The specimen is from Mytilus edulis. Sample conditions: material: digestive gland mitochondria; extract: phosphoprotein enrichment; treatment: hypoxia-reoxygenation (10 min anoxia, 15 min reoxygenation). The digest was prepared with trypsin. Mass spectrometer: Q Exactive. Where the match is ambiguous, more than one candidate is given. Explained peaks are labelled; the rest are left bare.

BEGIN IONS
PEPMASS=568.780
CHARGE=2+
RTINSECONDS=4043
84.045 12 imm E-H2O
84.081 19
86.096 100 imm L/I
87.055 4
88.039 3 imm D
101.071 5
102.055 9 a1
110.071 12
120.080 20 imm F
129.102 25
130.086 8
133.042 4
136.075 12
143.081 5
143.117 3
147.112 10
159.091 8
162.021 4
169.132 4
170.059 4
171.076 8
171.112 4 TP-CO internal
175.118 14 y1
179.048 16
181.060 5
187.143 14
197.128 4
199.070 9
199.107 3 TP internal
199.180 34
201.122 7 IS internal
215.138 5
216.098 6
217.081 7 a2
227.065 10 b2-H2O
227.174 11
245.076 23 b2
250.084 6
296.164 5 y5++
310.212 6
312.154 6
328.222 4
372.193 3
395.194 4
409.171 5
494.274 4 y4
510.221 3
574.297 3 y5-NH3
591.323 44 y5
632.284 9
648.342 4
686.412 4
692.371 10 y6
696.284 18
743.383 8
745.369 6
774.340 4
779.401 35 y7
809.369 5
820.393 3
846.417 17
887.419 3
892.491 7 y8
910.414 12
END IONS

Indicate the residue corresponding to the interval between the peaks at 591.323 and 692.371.
Peak-to-peak difference 101.048; matches threonine (T), residue mass 101.048.

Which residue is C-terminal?
Arginine, written R.

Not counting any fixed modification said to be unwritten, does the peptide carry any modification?
None to report.

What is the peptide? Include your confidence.
EDISTPTAFR (99%)
Further peaks fit a co-eluting peptide: LITLGEDM(ox)TK/2 at m/z 568.80, with y1 147.112, b2 227.174, b3 328.222, y3 395.194, y4 510.221, y6 696.284, y7 809.369, y8 910.414